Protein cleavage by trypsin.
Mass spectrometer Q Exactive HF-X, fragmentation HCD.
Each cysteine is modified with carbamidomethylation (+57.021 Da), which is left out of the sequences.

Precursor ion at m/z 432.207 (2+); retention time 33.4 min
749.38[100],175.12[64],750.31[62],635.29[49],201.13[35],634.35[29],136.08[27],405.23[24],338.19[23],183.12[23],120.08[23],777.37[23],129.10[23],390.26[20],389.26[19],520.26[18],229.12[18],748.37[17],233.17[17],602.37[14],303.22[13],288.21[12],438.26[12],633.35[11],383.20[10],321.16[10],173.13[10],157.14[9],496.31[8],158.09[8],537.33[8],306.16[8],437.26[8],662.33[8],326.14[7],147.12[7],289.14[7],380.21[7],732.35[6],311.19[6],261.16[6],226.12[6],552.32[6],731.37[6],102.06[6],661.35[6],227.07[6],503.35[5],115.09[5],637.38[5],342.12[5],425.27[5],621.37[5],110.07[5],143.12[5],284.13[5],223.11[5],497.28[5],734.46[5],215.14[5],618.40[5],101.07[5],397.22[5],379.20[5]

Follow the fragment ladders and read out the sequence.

Neutral mass 862.399 Da (precursor m/z 432.207, 2+).

y series, C-terminal end first, starting from the mass of water plus a proton (19.018):
y1 175.12: +156.10 = R
y2 306.16: +131.04 = M
y3 405.23: +99.07 = V
y4 520.26: +115.03 = D
y5 635.29: +115.03 = D
y6 750.31: +115.02 = D
Remainder from the last y ion to MH+: 113.10 = L/I

We match the spectrum to LDDDVMR, calculated mass 862.385 Da. The ladders do not distinguish L from I.

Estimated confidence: 0.99
What each peak is:
158.09 y1-NH3
175.12 y1
201.13 a2
229.12 b2
289.14 y2-NH3
306.16 y2
326.14 b3-H2O
405.23 y3
520.26 y4
635.29 y5
750.31 y6